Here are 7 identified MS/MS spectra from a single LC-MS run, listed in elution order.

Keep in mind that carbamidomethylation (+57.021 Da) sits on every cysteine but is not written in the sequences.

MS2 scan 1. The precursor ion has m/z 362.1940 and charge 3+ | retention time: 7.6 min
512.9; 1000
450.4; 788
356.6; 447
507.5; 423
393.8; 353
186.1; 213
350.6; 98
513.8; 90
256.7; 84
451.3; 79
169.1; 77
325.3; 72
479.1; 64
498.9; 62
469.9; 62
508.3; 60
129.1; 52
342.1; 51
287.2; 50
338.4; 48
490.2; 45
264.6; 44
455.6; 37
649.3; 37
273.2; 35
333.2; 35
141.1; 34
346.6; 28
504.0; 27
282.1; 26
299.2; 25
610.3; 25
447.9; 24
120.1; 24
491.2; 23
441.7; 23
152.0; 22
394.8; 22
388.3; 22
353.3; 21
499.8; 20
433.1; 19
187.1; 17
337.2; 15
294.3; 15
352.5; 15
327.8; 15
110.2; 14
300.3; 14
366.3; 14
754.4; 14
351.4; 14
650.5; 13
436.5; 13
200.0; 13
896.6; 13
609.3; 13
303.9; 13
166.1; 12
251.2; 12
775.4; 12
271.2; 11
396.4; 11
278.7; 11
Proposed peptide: ANIHHFAFK, probability 99%
Modified residues: none | Protein: 50S ribosomal protein L16, putative (Tb07.5F10.790, Q57UM6) | Measured neutral mass: 1083.560 Da | Residues whose order the peaks leave open: F6-F8
Peak annotations: [(256.7, "y4^2"), (649.3, "y5"), (325.3, "y5^2"), (393.8, "y6^2"), (450.4, "y7^2"), (507.5, "y8^2"), (186.1, "b2"), (299.2, "b3"), (287.2, "b5^2"), (469.9, "b8^2"), (129.1, "y1-H2O"), (169.1, "b2-NH3"), (282.1, "b3-NH3"), (356.6, "precursor-H2O^3"), (120.1, "imm. F"), (650.5, "y5+i")]

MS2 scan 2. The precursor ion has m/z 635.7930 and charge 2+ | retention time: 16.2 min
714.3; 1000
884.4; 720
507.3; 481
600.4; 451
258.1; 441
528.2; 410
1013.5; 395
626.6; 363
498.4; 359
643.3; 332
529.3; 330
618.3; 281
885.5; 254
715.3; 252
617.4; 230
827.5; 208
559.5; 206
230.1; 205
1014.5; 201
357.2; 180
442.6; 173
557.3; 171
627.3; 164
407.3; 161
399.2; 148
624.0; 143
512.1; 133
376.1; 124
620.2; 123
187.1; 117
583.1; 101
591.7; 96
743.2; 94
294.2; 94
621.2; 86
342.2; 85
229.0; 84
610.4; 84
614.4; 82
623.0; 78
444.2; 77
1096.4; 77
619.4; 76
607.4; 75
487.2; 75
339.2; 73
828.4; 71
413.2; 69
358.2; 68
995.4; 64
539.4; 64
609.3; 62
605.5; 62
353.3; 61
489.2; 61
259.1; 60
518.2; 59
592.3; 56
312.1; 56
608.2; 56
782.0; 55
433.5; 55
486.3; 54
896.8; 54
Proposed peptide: AWEGLADESHR, probability 99%
Modified residues: none | Protein: Uncharacterized protein (Tb09.211.0950, Q38E61) | Measured neutral mass: 1269.571 Da | Residues whose order the peaks leave open: none
Peak annotations: [(312.1, "y2"), (399.2, "y3"), (528.2, "y4"), (643.3, "y5"), (714.3, "y6"), (827.5, "y7"), (884.4, "y8"), (1013.5, "y9"), (507.3, "y9^2"), (600.4, "y10^2"), (258.1, "b2"), (444.2, "b4"), (557.3, "b5"), (743.2, "b7"), (1096.4, "b10"), (294.2, "y2-H2O"), (995.4, "y9-H2O"), (498.4, "y9-H2O^2"), (539.4, "b5-H2O"), (610.4, "b6-H2O"), (230.1, "a2"), (626.6, "precursor-H2O^2"), (715.3, "y6+i"), (828.4, "y7+i"), (885.5, "y8+i"), (1014.5, "y9+i")]

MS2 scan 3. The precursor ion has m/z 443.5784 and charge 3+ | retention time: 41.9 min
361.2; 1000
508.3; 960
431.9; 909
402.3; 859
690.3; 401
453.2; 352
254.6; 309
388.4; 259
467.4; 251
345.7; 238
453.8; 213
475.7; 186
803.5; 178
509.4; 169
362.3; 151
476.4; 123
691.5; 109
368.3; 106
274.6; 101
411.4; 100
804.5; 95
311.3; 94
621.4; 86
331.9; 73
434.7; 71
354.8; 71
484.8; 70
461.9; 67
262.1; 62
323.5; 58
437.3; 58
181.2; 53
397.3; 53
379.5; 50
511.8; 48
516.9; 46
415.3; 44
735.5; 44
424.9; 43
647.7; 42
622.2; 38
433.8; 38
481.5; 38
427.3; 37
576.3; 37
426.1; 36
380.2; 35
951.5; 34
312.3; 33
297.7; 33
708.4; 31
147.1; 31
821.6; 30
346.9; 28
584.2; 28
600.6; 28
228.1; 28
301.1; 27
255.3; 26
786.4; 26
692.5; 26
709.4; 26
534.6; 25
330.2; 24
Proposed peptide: ETHLLNLFVDK, probability 99%
Modified residues: none | Protein: Small ribosomal subunit protein mS29 (Tb06.3A7.780, Q585C2) | Measured neutral mass: 1327.713 Da | Residues whose order the peaks leave open: T2-L4
Peak annotations: [(147.1, "y1"), (262.1, "y2"), (361.2, "y3"), (508.3, "y4"), (254.6, "y4^2"), (621.4, "y5"), (311.3, "y5^2"), (735.5, "y6"), (424.9, "y7^2"), (600.6, "y10^2"), (297.7, "b5^2"), (708.4, "b6"), (354.8, "b6^2"), (821.6, "b7"), (411.4, "b7^2"), (484.8, "b8^2"), (690.3, "b6-H2O"), (345.7, "b6-H2O^2"), (803.5, "b7-H2O"), (402.3, "b7-H2O^2"), (475.7, "b8-H2O^2"), (368.3, "b3 or y6^2"), (362.3, "y3+i"), (509.4, "y4+i"), (622.2, "y5+i"), (804.5, "b7-H2O+i")]

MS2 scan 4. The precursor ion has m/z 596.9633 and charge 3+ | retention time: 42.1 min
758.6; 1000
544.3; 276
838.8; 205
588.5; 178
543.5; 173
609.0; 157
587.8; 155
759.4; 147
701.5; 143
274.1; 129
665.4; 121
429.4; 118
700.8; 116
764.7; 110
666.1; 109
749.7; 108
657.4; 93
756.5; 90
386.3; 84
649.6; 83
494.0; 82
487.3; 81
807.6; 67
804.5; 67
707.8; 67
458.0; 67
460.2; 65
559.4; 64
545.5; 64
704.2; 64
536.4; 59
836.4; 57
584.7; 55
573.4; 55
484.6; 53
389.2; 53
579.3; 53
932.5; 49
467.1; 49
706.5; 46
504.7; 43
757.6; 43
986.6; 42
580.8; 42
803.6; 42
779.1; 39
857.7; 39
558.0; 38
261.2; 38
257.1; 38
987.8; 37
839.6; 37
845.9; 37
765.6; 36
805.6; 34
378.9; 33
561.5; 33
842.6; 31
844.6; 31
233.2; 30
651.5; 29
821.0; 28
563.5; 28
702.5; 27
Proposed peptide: LCDALMVETPLHAYR, probability 99%
Modified residues: only the fixed ones | Protein: Fungal lipase-type domain-containing protein (Tb09.211.4580, Q38D50) | Measured neutral mass: 1787.868 Da | Residues whose order the peaks leave open: P10-R15
Peak annotations: [(756.5, "y6"), (429.4, "y7^2"), (986.6, "y8"), (494.0, "y8^2"), (543.5, "y9^2"), (609.0, "y10^2"), (665.4, "y11^2"), (700.8, "y12^2"), (758.6, "y13^2"), (838.8, "y14^2"), (274.1, "b2"), (389.2, "b3"), (460.2, "b4"), (573.4, "b5"), (704.2, "b6"), (932.5, "b8"), (757.6, "y6+i")]

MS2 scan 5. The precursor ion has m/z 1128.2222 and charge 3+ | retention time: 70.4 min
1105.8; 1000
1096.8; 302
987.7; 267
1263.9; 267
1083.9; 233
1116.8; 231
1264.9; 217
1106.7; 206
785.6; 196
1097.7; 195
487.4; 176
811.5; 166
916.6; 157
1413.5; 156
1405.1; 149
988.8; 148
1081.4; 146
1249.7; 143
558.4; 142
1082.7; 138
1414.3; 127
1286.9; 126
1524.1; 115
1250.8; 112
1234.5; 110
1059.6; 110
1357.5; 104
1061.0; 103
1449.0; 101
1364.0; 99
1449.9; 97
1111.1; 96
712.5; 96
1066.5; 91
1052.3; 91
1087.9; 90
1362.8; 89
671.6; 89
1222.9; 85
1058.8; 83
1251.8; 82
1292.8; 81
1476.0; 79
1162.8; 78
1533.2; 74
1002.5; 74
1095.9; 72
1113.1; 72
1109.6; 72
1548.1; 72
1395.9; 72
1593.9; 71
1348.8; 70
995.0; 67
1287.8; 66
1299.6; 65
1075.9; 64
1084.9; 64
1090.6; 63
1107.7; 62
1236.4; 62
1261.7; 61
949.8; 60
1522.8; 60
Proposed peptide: DKPSNVAVTFYGDGAANQGQVFEAMNIAALQR, probability 99%
Modified residues: none | Protein: pyruvate dehydrogenase (acetyl-transferring) (Tb10.389.0890, Q388X3) | Measured neutral mass: 3381.645 Da | Residues whose order the peaks leave open: D1-A7, G12-A15, N17-Q18, G19-Q20, A29-R32
Peak annotations: [(487.4, "y4"), (558.4, "y5"), (671.6, "y6"), (785.6, "y7"), (916.6, "y8"), (987.7, "y9"), (1116.8, "y10"), (1263.9, "y11"), (1362.8, "y12"), (1548.1, "y14"), (1081.4, "y21^2"), (1162.8, "y22^2"), (1236.4, "y23^2"), (1286.9, "y24^2"), (712.5, "b7"), (811.5, "b8"), (1059.6, "b10"), (1522.8, "b15"), (1593.9, "b16"), (1061.0, "b21^2"), (1234.5, "b24^2"), (1299.6, "b25^2"), (1413.5, "b27^2"), (1449.0, "b28^2"), (1261.7, "b12-H2O"), (988.8, "y9+i"), (1264.9, "y11+i")]

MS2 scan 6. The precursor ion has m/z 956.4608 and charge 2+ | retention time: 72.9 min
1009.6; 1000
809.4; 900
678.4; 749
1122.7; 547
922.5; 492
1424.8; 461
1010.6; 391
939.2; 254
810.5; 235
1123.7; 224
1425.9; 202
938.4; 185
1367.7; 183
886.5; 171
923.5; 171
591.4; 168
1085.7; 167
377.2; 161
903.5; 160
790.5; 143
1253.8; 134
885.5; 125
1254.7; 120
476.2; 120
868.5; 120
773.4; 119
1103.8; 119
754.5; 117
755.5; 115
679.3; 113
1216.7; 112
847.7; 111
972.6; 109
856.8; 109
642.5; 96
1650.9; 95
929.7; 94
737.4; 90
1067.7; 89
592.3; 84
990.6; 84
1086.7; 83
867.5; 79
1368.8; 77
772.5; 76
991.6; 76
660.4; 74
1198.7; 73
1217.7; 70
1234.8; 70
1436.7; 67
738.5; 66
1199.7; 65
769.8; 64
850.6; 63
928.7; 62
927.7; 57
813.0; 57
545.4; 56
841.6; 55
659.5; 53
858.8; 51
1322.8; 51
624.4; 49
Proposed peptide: LSSSLGNMLSLMSDVDSR, probability 99%
Modified residues: none | Protein: Uncharacterized protein (Tb03.27C5.550, Q57ZK7) | Measured neutral mass: 1910.907 Da | Residues whose order the peaks leave open: L1-S2, S4-L5, S17-R18
Peak annotations: [(377.2, "y3"), (476.2, "y4"), (591.4, "y5"), (678.4, "y6"), (809.4, "y7"), (922.5, "y8"), (1009.6, "y9"), (1122.7, "y10"), (1253.8, "y11"), (1367.7, "y12"), (1424.8, "y13"), (813.0, "y15^2"), (856.8, "y16^2"), (545.4, "b6"), (659.5, "b7"), (790.5, "b8"), (903.5, "b9"), (990.6, "b10"), (1103.8, "b11"), (1234.8, "b12"), (1436.7, "b14"), (1650.9, "b16"), (660.4, "y6-H2O"), (847.7, "y16-H2O^2"), (642.5, "b7-NH3"), (772.5, "b8-H2O"), (773.4, "b8-NH3"), (885.5, "b9-H2O"), (886.5, "b9-NH3"), (972.6, "b10-H2O"), (1085.7, "b11-H2O"), (1216.7, "b12-H2O"), (592.3, "y5+i"), (679.3, "y6+i"), (810.5, "y7+i"), (923.5, "y8+i"), (1010.6, "y9+i"), (1086.7, "b11-H2O+i"), (1123.7, "y10+i"), (1254.7, "y11+i"), (1368.8, "y12+i"), (1425.9, "y13+i")]

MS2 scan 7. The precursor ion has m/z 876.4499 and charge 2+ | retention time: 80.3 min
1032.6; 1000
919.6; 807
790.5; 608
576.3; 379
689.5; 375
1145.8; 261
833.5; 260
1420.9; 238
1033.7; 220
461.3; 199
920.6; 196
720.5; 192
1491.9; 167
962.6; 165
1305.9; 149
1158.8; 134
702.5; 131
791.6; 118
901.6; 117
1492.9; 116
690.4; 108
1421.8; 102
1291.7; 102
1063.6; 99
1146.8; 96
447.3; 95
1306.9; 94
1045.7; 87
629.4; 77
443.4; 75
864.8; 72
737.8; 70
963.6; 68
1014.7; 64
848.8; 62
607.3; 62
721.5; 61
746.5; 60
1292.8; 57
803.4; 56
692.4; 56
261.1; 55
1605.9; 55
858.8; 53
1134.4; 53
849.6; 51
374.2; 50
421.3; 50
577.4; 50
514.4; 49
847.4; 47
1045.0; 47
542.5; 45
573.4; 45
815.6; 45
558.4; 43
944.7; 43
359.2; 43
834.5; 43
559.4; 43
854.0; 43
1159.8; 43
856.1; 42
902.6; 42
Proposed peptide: FLADCILETIDSNIK, probability 99%
Modified residues: only the fixed ones | Measured neutral mass: 1750.885 Da | Residues whose order the peaks leave open: F1-L2, N13-I14
Peak annotations: [(374.2, "y3"), (461.3, "y4"), (576.3, "y5"), (689.5, "y6"), (790.5, "y7"), (919.6, "y8"), (1032.6, "y9"), (1145.8, "y10"), (573.4, "y10^2"), (1305.9, "y11"), (1420.9, "y12"), (1491.9, "y13"), (746.5, "y13^2"), (261.1, "b2"), (447.3, "b4"), (607.3, "b5"), (720.5, "b6"), (833.5, "b7"), (962.6, "b8"), (1063.6, "b9"), (1291.7, "b11"), (1605.9, "b14"), (443.4, "y4-H2O"), (558.4, "y5-H2O"), (901.6, "y8-H2O"), (1014.7, "y9-H2O"), (702.5, "b6-H2O"), (815.6, "b7-H2O"), (1045.7, "b9-H2O"), (1158.8, "b10-H2O"), (692.4, "a6"), (577.4, "y5+i"), (690.4, "y6+i"), (721.5, "b6+i"), (791.6, "y7+i"), (834.5, "b7+i"), (920.6, "y8+i"), (963.6, "b8+i"), (1033.7, "y9+i"), (1146.8, "y10+i"), (1159.8, "b10-H2O+i"), (1292.8, "b11+i"), (1306.9, "y11+i"), (1421.8, "y12+i"), (1492.9, "y13+i")]

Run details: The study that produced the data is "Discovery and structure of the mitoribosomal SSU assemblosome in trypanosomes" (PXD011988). The sample originates from Trypanosoma brucei brucei TREU927. The sample: strain: TREU927; material: affinity-purified mitoribosomal small subunit assembly intermediate. Enzyme used for proteolysis: trypsin. What were the spectra measured on? LTQ Orbitrap Elite. Fragment masses are of low resolution, good to about 0.5 m/z.